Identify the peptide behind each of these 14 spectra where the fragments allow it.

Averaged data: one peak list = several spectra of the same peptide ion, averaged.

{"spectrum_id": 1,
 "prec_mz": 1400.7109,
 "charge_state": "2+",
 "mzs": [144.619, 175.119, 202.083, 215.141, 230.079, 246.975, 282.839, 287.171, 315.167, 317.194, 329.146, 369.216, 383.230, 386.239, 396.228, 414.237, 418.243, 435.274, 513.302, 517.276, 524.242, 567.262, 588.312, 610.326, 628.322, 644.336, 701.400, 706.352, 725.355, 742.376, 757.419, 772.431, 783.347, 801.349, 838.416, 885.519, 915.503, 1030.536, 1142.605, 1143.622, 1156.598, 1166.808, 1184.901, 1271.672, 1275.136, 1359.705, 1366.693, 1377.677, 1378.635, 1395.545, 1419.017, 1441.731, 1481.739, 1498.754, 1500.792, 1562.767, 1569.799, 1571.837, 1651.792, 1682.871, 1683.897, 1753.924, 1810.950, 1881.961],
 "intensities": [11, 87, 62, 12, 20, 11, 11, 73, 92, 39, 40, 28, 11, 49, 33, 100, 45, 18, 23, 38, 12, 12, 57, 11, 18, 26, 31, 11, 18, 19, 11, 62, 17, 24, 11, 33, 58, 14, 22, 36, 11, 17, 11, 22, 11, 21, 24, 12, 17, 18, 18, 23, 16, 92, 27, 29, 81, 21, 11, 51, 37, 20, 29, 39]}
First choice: SGGLVVNDIAQLAGM(+15.99)SEQEIALAAEAAR [99%]
Explained intensity: 67% | From protein: Dipeptidyl carboxypeptidase (dcp, P24171) | Residues whose order the peaks leave open: S1-G3, N7-D8, I9-A13, G14-S16, Q18-E19, A24-E25
Explained peaks: 175.119 [y1] | 202.083 [b3] | 230.079 [int ND] | 287.171 [a4] | 315.167 [b4] | 317.194 [y3] | 329.146 [int VND] | 386.239 [a5] | 396.228 [b5-H2O] | 414.237 [b5] | 513.302 [b6] | 517.276 [y5] | 588.312 [y6] | 610.326 [b7-NH3] | 701.400 [y7] | 725.355 [b8-NH3] | 742.376 [b8] | 772.431 [y8] | 885.519 [y9] | 1142.605 [y11] | 1271.672 [y12] | 1441.731 [y14-CH4SO] | 1498.754 [y15-CH4SO] | 1562.767 [y15] | 1569.799 [y16-CH4SO] | 1682.871 [y17-CH4SO] | 1683.897 [y17-CH4SO isotope] | 1810.950 [y18-CH4SO] | 1881.961 [y19-CH4SO]

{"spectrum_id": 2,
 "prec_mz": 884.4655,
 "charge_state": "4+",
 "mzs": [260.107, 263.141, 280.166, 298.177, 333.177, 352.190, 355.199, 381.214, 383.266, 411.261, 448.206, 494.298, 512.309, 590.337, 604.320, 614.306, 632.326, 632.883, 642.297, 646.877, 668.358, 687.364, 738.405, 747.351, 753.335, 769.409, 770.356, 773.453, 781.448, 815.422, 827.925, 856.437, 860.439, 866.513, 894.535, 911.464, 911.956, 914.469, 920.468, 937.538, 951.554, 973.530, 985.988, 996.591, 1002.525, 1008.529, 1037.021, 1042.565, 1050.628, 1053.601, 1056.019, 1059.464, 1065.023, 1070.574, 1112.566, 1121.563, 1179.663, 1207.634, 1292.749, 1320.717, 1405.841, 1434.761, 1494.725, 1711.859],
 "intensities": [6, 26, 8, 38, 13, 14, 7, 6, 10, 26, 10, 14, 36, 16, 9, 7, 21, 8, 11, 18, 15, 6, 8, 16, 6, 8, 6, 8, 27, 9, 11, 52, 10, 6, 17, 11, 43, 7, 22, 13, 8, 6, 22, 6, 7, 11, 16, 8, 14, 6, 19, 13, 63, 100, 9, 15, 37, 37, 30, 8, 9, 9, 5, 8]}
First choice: SPLLTPEKAIELLGTMQ(+0.98)GGYNIHPLIDALDDAK [90%] / SPLLTPEKAIELLGTMQGGYN(+0.98)IHPLIDALDDAK [5%]
Explained intensity: 63% | From protein: Aconitate hydratase B (acnB, P36683) | Residues whose order the peaks leave open: S1-L3, P6-E7, K8-A9, G14-M16, G19-Y20, A28-L29, D31-K33
Explained peaks for the first candidate: 280.166 [b3-H2O] | 298.177 [b3] | 333.177 [y3] | 355.199 [int PEK] | 383.266 [a4] | 411.261 [b4] | 448.206 [y4] | 494.298 [b5-H2O] | 512.309 [b5] | 590.337 [b11²⁺] | 604.320 [y11²⁺] | 614.306 [y17³⁺] | 632.326 [y6] | 646.877 [b12²⁺] | 668.358 [int PEKAIE] | 738.405 [b7] | 747.351 [y7] | 773.453 [b15-H2O²⁺] | 827.925 [y15²⁺] | 856.437 [y16²⁺] | 860.439 [y8] | 911.956 [y17-H2O²⁺] | 937.538 [b9] | 973.530 [y9] | 1008.529 [y28³⁺] | 1050.628 [b10] | 1070.574 [y10] | 1179.663 [b11] | 1207.634 [y11] | 1292.749 [b12] | 1320.717 [y12] | 1405.841 [b13] | 1434.761 [y13] | 1711.859 [y16]

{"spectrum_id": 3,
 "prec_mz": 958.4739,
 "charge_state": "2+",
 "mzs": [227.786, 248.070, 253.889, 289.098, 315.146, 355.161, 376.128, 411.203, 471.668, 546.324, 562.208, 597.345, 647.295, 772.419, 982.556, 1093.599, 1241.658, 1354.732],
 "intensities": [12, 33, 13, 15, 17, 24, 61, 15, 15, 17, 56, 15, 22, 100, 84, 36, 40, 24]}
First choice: SC(+57.02)QWIMQPIPEQLSAK [90%]
Explained intensity: 79% | From protein: 23S rRNA (uracil(747)-C(5))-methyltransferase RlmC (rlmC, P75817) | Residues whose order the peaks leave open: S1-C2, M6-Q7, P8-I9, P10-E11, Q12-K16
Explained peaks: 248.070 [b2] | 289.098 [int C(+57.02)Q] | 315.146 [int QW] | 355.161 [int PEQ] | 376.128 [b3] | 546.324 [y5] | 562.208 [b4] | 772.419 [y7] | 982.556 [y9] | 1241.658 [y11] | 1354.732 [y12]

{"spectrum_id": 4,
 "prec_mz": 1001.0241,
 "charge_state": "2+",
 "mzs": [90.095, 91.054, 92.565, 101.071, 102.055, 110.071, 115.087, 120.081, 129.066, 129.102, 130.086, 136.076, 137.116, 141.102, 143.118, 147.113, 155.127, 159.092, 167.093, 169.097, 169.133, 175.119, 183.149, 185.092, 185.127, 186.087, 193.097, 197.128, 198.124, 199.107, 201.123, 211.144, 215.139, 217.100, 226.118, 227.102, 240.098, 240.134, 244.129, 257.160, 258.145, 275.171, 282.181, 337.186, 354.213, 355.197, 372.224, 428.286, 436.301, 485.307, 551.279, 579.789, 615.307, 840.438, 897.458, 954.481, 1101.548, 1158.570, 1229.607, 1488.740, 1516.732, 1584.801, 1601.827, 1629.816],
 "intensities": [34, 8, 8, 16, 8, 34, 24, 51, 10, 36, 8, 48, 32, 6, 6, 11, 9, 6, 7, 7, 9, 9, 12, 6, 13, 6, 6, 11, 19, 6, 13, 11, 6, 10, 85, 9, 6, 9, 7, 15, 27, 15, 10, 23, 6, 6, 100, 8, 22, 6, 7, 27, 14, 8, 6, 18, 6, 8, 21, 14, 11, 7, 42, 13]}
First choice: RPEVMGGLGGFGALCALPQK [99%]
Explained intensity: 47% | From protein: Phosphoribosylformylglycinamidine cyclo-ligase (purM, P08178) | Residues whose order the peaks leave open: R1-L8, L14-A16
Explained peaks: 101.071 [imm. Q] | 102.055 [imm. E] | 120.081 [imm. F] | 129.102 [y1-H2O] | 130.086 [y1-NH3] | 147.113 [y1] | 257.160 [y2-H2O] | 258.145 [y2-NH3] | 275.171 [y2] | 282.181 [int ALP] | 354.213 [y3-H2O] | 372.224 [y3] | 485.307 [y4] | 551.279 [b11²⁺] | 579.789 [b12²⁺] | 615.307 [b13²⁺] | 840.438 [b8] | 897.458 [b9] | 954.481 [b10] | 1101.548 [b11] | 1158.570 [b12] | 1229.607 [b13] | 1488.740 [a16] | 1516.732 [b16] | 1601.827 [y17-NH3] | 1629.816 [b17]

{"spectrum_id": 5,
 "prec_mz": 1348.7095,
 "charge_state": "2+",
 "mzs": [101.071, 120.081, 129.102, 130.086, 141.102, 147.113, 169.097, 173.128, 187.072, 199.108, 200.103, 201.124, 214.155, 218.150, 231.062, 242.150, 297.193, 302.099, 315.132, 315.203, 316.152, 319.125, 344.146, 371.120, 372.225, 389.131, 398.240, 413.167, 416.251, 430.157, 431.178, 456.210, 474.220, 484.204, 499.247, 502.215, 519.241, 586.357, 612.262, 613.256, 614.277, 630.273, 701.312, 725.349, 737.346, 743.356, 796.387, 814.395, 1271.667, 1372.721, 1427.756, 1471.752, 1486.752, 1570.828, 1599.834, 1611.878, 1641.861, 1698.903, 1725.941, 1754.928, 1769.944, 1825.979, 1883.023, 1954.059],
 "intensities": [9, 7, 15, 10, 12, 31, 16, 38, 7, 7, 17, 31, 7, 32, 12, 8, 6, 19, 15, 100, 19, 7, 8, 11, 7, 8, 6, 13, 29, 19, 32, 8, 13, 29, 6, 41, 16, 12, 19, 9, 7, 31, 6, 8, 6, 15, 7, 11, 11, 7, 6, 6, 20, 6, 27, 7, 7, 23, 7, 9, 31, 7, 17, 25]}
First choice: SLDDAQIALAVINTTYASQIGLTPAK + a sodium ion in place of a proton (+21.982 Da) (site open) [99%]
From protein: D-methionine-binding lipoprotein MetQ (metQ, P28635)
Explained peaks: 101.071 [imm. Q] | 169.097 [y1] | 173.128 [a2] | 187.072 [int DA] | 199.108 [int TP] | 200.103 [int AQ] | 201.124 [b2] | 214.155 [int QI-CO] | 231.062 [int DD] | 242.150 [int QI] | 302.099 [int DDA] | 315.132 [int DAQ] | 316.152 [b3] | 344.146 [int LDD] | 398.240 [int AVIN] | 413.167 [b4-H2O] | 430.157 [int DDAQ] | 431.178 [b4] | 474.220 [a5] | 484.204 [b5-H2O] | 502.215 [b5] | 612.262 [b6-H2O] | 613.256 [b6-H2O isotope] | 630.273 [b6] | 725.349 [b7-H2O] | 743.356 [b7] | 796.387 [b8-H2O] | 814.395 [b8] | 1271.667 [y12] | 1372.721 [y13] | 1486.752 [y14] | 1599.834 [y15] | 1698.903 [y16] | 1769.944 [y17] | 1883.023 [y18] | 1954.059 [y19]

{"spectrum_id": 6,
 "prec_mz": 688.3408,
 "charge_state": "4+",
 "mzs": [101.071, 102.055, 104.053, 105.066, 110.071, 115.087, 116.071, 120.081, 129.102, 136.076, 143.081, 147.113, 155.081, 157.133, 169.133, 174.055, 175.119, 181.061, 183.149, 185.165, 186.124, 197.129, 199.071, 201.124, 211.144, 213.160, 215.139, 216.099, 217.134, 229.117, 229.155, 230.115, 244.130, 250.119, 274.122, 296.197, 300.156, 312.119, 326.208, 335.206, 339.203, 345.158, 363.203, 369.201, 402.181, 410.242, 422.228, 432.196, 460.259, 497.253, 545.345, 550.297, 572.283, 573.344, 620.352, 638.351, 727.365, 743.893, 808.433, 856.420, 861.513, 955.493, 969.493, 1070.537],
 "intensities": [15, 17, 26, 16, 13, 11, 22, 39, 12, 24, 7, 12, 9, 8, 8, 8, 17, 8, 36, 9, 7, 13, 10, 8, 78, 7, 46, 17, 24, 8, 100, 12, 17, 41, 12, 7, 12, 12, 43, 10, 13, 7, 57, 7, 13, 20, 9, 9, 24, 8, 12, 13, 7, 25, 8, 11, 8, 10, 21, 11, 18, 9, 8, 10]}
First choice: SQPGALIEN(+0.98)EEQALAQTLEMVQHGR [90%]
Explained intensity: 15% | Residues whose order the peaks leave open: S1-Q2, P3-Q16, M20-V21, H23-G24
Explained peaks: 101.071 [imm. Q] | 102.055 [imm. E] | 104.053 [imm. M] | 110.071 [imm. H] | 175.119 [y1] | 199.071 [b2-NH3] | 216.099 [b2] | 369.201 [y3] | 497.253 [y4] | 727.365 [y6] | 856.420 [y7] | 969.493 [y8] | 1070.537 [y9]

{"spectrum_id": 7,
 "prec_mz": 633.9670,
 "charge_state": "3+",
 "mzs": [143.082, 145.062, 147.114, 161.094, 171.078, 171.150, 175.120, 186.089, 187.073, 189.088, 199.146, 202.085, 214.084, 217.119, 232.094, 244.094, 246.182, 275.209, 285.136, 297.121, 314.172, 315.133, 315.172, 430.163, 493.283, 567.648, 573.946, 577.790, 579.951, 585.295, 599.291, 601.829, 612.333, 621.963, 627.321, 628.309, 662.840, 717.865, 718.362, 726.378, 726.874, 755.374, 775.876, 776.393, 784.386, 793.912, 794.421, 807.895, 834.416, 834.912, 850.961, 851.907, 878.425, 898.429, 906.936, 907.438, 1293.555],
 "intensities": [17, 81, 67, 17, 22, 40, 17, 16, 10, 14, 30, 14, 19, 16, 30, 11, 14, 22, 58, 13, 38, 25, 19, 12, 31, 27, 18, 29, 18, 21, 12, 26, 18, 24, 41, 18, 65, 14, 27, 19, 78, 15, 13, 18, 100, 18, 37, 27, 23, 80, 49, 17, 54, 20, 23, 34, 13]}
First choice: SGSTDQAVRDQFN(+0.98)SMKK [99%]
Explained intensity: 57% | From protein: Cytochrome bd-I ubiquinol oxidase subunit 1 (cydA, P0ABJ9) | Residues whose order the peaks leave open: R9-Q11, F12-N13, S14-M15
Explained peaks: 145.062 [b2] | 147.114 [y1] | 161.094 [int ST-CO] | 171.078 [int ST-H2O] | 189.088 [int ST] | 214.084 [b3-H2O] | 232.094 [b3] | 244.094 [int DQ] | 275.209 [y2] | 315.133 [b4-H2O] | 430.163 [b5-H2O] | 493.283 [y4] | 577.790 [y9²⁺] | 627.321 [y10²⁺] | 662.840 [y11²⁺] | 717.865 [y12-H2O²⁺] | 718.362 [y12-NH3²⁺] | 726.874 [y12²⁺] | 755.374 [y6] | 775.876 [y13-NH3²⁺] | 784.386 [y13²⁺] | 834.912 [y14²⁺] | 878.425 [y15²⁺] | 898.429 [y16-NH3²⁺] | 906.936 [y16²⁺] | 907.438 [y16²⁺ isotope]

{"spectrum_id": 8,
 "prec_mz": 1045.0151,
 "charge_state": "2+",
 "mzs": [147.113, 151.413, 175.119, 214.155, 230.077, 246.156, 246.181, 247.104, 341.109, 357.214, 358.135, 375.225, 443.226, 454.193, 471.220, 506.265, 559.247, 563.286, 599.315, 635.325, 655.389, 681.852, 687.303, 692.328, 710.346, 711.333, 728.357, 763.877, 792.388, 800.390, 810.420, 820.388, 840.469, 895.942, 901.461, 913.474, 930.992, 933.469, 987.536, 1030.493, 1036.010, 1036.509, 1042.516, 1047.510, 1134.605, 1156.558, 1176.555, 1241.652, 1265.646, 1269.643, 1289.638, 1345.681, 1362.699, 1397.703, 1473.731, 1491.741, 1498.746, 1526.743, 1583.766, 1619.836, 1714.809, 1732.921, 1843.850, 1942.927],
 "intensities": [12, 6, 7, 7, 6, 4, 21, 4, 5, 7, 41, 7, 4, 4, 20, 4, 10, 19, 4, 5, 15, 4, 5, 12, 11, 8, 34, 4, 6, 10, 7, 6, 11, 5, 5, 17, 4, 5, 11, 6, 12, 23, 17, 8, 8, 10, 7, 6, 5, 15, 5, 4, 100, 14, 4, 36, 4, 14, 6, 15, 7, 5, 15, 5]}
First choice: SAERDQLLENLQEGMEVK [99%]
Explained intensity: 45% | From protein: Small ribosomal subunit protein bS1 (rpsA, P0AG67) | Residues whose order the peaks leave open: S1-E3, R4-D5
Explained peaks: 147.113 [y1] | 246.181 [y2] | 357.214 [y3-H2O] | 375.225 [y3] | 506.265 [y4] | 559.247 [b5] | 563.286 [y5] | 635.325 [b11²⁺] | 687.303 [b6] | 692.328 [y6] | 763.877 [b13²⁺] | 792.388 [b14²⁺] | 800.390 [b7] | 820.388 [y7] | 901.461 [y15²⁺] | 913.474 [b8] | 933.469 [y8] | 1030.493 [y9-NH3] | 1036.010 [precursor-H2O²⁺] | 1036.509 [precursor-NH3²⁺] | 1042.516 [b9] | 1047.510 [y9] | 1156.558 [b10] | 1176.555 [y10] | 1241.652 [a11] | 1269.643 [b11] | 1289.638 [y11] | 1397.703 [b12] | 1498.746 [a13] | 1526.743 [b13] | 1583.766 [b14] | 1714.809 [b15] | 1843.850 [b16] | 1942.927 [b17]

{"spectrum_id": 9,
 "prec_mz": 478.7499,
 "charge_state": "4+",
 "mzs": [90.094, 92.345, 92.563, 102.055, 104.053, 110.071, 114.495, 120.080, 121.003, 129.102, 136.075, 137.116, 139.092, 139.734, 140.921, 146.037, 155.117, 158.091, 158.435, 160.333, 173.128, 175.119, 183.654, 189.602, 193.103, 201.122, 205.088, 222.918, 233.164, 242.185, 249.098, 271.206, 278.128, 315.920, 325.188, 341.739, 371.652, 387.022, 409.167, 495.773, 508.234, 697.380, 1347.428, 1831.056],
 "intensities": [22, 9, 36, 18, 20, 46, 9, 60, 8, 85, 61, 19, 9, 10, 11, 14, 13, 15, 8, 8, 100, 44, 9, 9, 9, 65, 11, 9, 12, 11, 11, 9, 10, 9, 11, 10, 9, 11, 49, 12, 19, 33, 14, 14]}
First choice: SLLKPEHQGLATEVMCR [90%]
Explained intensity: 41% | From protein: Selenide, water dikinase (selD, P16456) | Residues whose order the peaks leave open: S1-L2, L3-G9, L10-E13
Explained peaks: 102.055 [imm. E] | 104.053 [imm. M] | 110.071 [imm. H] | 158.091 [y1-NH3] | 173.128 [a2] | 175.119 [y1] | 201.122 [b2] | 205.088 [y3²⁺] | 278.128 [y2] | 409.167 [y3] | 495.773 [b9²⁺] | 508.234 [y4]

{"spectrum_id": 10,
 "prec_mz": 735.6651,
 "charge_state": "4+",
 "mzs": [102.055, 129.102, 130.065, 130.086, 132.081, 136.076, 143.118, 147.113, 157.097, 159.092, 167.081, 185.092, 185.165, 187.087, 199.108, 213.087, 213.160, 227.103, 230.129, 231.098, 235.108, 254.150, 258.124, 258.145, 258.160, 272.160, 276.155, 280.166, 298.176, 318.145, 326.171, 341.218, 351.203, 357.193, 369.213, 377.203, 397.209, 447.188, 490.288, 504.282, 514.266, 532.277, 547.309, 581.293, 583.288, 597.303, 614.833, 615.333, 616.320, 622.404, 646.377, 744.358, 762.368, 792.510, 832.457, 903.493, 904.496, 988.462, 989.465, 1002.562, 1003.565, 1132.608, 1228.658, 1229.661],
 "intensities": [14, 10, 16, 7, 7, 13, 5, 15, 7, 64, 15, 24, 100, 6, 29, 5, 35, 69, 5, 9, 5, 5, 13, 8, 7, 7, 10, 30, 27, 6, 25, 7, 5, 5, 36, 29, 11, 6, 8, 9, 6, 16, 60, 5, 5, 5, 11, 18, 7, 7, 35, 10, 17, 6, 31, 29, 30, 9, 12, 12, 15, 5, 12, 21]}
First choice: RVPLGVIGVIYEARPN(+0.98)VTVDVASLC(+57.02)LK [60%]
Explained peaks: 102.055 [imm. E] | 129.102 [y1-H2O] | 130.086 [y1-NH3] | 136.076 [imm. Y] | 147.113 [y1] | 622.404 [b6] | 792.510 [b8] | 1228.658 [y23-H2O²⁺]

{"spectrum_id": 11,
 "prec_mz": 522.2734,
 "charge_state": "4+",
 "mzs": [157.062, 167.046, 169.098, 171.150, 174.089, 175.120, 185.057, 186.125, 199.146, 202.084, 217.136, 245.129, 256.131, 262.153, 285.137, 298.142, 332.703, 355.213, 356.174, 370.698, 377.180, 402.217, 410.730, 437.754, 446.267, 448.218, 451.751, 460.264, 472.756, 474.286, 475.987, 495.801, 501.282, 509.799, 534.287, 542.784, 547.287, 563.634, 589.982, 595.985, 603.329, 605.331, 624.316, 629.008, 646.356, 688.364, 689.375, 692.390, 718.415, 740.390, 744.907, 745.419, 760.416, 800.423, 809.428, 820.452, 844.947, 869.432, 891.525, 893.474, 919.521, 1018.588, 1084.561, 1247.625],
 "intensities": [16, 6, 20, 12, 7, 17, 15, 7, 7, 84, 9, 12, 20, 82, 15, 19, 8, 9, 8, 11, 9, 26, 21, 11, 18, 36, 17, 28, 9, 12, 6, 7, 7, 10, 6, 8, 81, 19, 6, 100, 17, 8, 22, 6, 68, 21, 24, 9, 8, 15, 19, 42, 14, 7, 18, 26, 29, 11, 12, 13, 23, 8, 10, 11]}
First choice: SNVPAELKYSKEHEWLR [99%]
Explained intensity: 40% | From protein: Glycine cleavage system H protein (gcvH, P0A6T9) | Residues whose order the peaks leave open: S1-N2, S10-K11, W15-L16
Explained peaks: 174.089 [a2] | 175.120 [y1] | 185.057 [b2-NH3] | 202.084 [b2] | 298.142 [int PAE] | 370.698 [y5²⁺] | 474.286 [y3] | 534.287 [int ELKY] | 542.784 [y8²⁺] | 563.634 [y13³⁺] | 595.985 [y14³⁺] | 603.329 [y4] | 624.316 [y9²⁺] | 629.008 [y15³⁺] | 688.364 [y10²⁺] | 740.390 [y5] | 744.907 [y11²⁺] | 800.423 [y12-H2O²⁺] | 809.428 [y12²⁺] | 844.947 [y13²⁺] | 869.432 [y6] | 893.474 [y14²⁺] | 1084.561 [y8] | 1247.625 [y9]

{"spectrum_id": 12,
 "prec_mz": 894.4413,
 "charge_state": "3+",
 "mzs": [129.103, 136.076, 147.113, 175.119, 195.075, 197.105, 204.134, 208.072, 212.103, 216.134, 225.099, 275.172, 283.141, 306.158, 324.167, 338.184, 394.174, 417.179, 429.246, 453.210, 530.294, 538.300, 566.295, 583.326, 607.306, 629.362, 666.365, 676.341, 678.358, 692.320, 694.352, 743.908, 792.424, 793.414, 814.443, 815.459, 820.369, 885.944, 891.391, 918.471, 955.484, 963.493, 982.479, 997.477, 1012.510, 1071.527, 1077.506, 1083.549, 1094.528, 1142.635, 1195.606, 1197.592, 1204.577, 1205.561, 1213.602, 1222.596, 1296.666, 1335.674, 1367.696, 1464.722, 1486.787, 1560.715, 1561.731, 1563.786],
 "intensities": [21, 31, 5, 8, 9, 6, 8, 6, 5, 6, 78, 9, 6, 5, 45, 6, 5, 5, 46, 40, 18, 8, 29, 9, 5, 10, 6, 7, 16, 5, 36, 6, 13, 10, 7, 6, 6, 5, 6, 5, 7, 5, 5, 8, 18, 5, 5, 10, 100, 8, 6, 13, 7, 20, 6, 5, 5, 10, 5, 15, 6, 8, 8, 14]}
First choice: SKVKDQ(+0.98)N(+0.98)YYSVAVNAGYYVTPNAK [60%] / SKVKDQN(+0.98)YYSVAVN(+0.98)AGYYVTPNAK [40%]
From protein: Protease 7 (ompT, P09169)
Explained peaks for the first candidate: 129.103 [y1-H2O] | 136.076 [imm. Y] | 147.113 [y1] | 216.134 [b2] | 283.141 [int PNA] | 429.246 [y4] | 530.294 [y5] | 629.362 [y6] | 792.424 [y7] | 955.484 [y8] | 1012.510 [y9] | 1083.549 [y10] | 1197.592 [y11] | 1296.666 [y12] | 1367.696 [y13]

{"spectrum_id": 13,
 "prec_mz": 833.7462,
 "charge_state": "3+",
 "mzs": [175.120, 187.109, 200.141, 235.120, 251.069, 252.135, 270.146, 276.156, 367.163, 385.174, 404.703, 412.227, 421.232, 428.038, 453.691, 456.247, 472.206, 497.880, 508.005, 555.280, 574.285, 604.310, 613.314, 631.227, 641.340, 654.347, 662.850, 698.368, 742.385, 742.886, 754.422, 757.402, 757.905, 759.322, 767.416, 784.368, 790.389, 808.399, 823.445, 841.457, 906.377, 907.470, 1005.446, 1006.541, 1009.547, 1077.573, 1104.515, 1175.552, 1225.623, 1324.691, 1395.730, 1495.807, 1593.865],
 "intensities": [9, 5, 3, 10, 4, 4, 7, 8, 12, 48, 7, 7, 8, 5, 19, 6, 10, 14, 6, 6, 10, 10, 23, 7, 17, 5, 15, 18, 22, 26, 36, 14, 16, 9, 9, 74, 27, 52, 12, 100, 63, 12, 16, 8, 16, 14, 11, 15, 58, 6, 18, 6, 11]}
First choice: RLENQLSPATDVAVVPH(+79.97)SSAAKE [90%]
Explained intensity: 60% | From protein: Lipopolysaccharide assembly protein A (lapA, P0ACV4) | Residues whose order the peaks leave open: R1-Q5, P8-A9, T10-D11, P16-A21, K22-E23
Explained peaks: 200.141 [int AK] | 252.135 [int PAT-H2O] | 270.146 [int PAT] | 276.156 [y2] | 385.174 [int PATD] | 412.227 [b7-H2O²⁺] | 421.232 [b7²⁺] | 453.691 [y8²⁺] | 555.280 [int PATDVA] | 574.285 [y6-H2O] | 604.310 [b11-H2O²⁺] | 613.314 [b11²⁺] | 631.227 [int PH(+79.97)SSAA] | 641.340 [b5] | 662.850 [b12²⁺] | 698.368 [b13²⁺] | 754.422 [b6] | 823.445 [b7-H2O] | 841.457 [b7] | 906.377 [y8] | 1005.446 [y9] | 1009.547 [b9] | 1104.515 [y10] | 1175.552 [y11] | 1225.623 [b11] | 1324.691 [b12] | 1395.730 [b13] | 1593.865 [b15]

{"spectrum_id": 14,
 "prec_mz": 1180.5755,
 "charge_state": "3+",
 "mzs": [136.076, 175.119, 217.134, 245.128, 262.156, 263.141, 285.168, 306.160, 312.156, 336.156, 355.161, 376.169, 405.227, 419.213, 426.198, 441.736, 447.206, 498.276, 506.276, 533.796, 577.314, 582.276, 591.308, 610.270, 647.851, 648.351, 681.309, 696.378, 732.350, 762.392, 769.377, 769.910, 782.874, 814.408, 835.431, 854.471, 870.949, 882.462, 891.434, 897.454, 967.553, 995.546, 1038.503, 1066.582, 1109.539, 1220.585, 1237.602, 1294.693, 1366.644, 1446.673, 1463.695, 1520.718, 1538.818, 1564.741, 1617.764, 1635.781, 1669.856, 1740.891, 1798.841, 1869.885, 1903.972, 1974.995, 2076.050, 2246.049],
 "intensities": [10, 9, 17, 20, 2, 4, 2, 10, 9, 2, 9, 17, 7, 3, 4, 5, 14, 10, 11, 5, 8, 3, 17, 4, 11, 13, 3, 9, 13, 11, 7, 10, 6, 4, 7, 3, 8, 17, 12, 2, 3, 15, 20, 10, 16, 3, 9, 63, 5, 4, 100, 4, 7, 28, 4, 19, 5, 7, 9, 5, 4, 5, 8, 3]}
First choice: RGAPNC(+57.02)LLLADLPFMAYATPEQ(+0.98)AFENAATVMR [99%]
Explained intensity: 61% | From protein: 3-methyl-2-oxobutanoate hydroxymethyltransferase (panB, P31057) | Residues whose order the peaks leave open: R1-A3, P4-L7, P20-Q22
Explained peaks: 136.076 [imm. Y] | 175.119 [y1] | 245.128 [y4-NH3²⁺] | 285.168 [b3] | 306.160 [y2] | 336.156 [int YAT] | 376.169 [int PFM] | 405.227 [y3] | 441.736 [b8²⁺] | 447.206 [int PFMA] | 498.276 [b9²⁺] | 506.276 [y4] | 533.796 [b10²⁺] | 577.314 [y5] | 591.308 [b11²⁺] | 610.270 [int PFMAY] | 647.851 [b12²⁺] | 648.351 [y6] | 681.309 [int PFMAYA] | 696.378 [b13²⁺] | 762.392 [y7] | 769.377 [b7] | 769.910 [b14²⁺] | 835.431 [b15²⁺] | 854.471 [a8] | 870.949 [b16²⁺] | 882.462 [b8] | 891.434 [y8] | 967.553 [a9] | 995.546 [b9] | 1038.503 [y9] | 1066.582 [b10] | 1109.539 [y10] | 1294.693 [b12] | 1538.818 [b14] | 1669.856 [b15] | 1740.891 [b16] | 1903.972 [b17] | 1974.995 [b18] | 2076.050 [b19]

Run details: The sample was sourced from Escherichia coli. Dissociation method: HCD.